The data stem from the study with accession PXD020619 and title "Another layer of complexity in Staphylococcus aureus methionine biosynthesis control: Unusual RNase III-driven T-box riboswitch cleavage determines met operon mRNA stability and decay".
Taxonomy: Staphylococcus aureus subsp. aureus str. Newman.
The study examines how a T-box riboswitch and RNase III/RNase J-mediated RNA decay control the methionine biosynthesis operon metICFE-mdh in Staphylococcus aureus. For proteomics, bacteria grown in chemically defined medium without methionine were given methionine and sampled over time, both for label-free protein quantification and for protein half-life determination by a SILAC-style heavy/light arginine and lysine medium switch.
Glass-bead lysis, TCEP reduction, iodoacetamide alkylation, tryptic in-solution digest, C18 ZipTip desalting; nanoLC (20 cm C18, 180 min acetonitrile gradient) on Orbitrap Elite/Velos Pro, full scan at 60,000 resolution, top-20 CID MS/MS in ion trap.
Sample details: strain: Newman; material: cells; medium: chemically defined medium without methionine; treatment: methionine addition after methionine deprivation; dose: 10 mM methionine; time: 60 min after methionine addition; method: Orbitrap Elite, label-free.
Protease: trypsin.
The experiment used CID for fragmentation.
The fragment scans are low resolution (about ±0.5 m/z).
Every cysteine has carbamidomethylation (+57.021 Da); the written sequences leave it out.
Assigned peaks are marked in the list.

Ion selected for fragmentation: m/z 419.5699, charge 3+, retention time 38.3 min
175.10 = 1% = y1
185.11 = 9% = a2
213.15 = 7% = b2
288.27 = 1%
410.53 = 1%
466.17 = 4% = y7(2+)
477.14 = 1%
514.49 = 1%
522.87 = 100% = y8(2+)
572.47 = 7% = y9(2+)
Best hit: LVIDRENEIR
Confidence: very strong
Could also be: n/a
Formula: C53H93N17O18
Error: -0.5 ppm
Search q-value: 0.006
Neutral mass: 1255.688 Da